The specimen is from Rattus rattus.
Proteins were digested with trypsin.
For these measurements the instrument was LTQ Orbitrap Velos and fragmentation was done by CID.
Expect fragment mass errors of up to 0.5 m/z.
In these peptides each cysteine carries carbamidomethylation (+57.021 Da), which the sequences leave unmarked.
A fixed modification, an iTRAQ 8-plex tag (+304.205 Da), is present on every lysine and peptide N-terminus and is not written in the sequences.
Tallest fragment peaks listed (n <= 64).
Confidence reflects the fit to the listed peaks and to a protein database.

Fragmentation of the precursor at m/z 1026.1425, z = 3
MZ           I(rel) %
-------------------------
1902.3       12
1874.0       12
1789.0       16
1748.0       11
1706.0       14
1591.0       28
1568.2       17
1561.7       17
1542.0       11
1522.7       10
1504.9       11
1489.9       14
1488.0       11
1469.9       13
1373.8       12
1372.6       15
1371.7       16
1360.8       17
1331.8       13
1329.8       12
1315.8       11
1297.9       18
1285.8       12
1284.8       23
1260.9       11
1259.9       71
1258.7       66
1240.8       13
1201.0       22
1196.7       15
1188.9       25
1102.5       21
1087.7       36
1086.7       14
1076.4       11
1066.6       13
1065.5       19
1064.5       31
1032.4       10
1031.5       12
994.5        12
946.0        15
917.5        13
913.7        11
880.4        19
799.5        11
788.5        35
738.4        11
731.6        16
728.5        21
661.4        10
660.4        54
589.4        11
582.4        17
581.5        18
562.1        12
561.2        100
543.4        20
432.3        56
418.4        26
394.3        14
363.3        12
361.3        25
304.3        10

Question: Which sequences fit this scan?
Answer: IYFAGTETATQW[Dioxidation]SGYM[Oxidation]EGAVEAGER - fairly high

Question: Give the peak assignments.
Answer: 561.2 y5, 1258.7 b9 or b20²⁺, 432.3 y4, 660.4 y6, 788.5 y8, 1064.5 y10, 418.4 b1, 361.3 y3, 1284.8 y12, 728.5 b3, 543.4 y5-H2O, 1065.5 y10 isotope, 581.5 b2, 1371.7 y13, 731.6 y7, 1372.6 y13 isotope, 1706.0 b12, 1086.7 b7, 917.5 y9, 1331.8 a10, 1240.8 b9-H2O, 1469.9 b11-H2O, 1285.8 y12 isotope, 562.1 y5 isotope, 799.5 b4, 1488.0 b11, 304.3 y2, 661.4 y6 isotope